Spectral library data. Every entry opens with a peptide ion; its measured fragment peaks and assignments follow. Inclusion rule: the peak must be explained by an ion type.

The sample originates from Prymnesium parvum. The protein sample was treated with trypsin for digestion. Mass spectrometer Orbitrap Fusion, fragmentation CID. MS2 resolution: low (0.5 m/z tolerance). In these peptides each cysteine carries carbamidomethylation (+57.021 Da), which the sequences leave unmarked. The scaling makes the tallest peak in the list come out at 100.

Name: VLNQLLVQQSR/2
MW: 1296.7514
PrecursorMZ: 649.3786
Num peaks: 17
244.15 29 y2-H2O+
262.17 21 y2+
390.35 33 y3+
518.21 61 y4+
540.36 12 a5+
543.28 31 y9++
568.34 41 b5+
617.43 61 y5+
618.41 10 y5+ isotope
640.28 100 p-H2O++
681.33 17 b6+
730.39 63 y6+
780.50 28 b7+
843.49 27 y7+
971.66 13 y8+
1036.52 12 b9+
1123.57 13 b10+
Posterior probability: 99%

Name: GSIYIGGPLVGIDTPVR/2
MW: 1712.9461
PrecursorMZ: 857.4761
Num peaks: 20
371.20 16 y3+
393.31 12 a4+
403.21 16 b4-H2O+
421.19 26 b4+
472.24 32 y4+
516.33 29 b5-H2O+
534.36 26 b5+
573.29 13 b6-H2O+
587.41 34 y5+
591.24 19 b6+ or y12++
630.36 17 b7-H2O+
631.35 17 b7-NH3+
648.28 12 b7+
700.38 11 y6+
757.47 100 y7+
939.56 13 b10-H2O+
957.54 39 b10+
1066.64 25 y10+
1110.63 11 b12-NH3+
1180.76 56 y12+
Posterior probability: 99%

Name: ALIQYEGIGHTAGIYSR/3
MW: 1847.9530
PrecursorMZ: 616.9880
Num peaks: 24
185.18 10 b2+
298.27 17 b3+
425.16 11 y3+
426.29 13 b4+
481.28 10 y9++
549.96 18 y15-H2O+++ or y15-NH3+++
555.72 100 y15+++
566.28 20 y11++
589.32 9 b5+
592.34 6 b11++
595.39 32 y5+
596.34 5 y5+ isotope
627.87 3 b12++
630.84 18 y12++
666.38 7 y6+
712.41 54 y13++
718.41 6 b6+
719.40 2 b6+ isotope
767.50 19 y7+
775.38 4 b7+
776.40 79 y14++
832.97 64 y15++
888.54 7 b8+
945.59 2 b9+
Posterior probability: 99%

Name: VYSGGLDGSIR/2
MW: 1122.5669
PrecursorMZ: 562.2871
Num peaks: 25
175.16 2 y1+
235.17 39 a2+
263.17 33 b2+
350.19 19 b3+
375.21 2 y3+
389.21 2 b4-H2O+
431.25 7 y9++
432.26 11 y4+
464.29 2 b5+
512.72 7 y10++
547.30 20 y5+
548.33 4 y5+ isotope
553.25 71 p-H2O++
577.29 7 b6+
578.29 2 b6+ isotope
660.37 4 y6+
692.40 6 b7+
693.32 1 b7+ isotope
749.35 3 b8+
774.48 17 y8+
775.46 8 y8+ isotope
861.50 100 y9+
862.46 38 y9+ isotope
949.51 2 b10+
1024.51 2 y10+
Posterior probability: 99%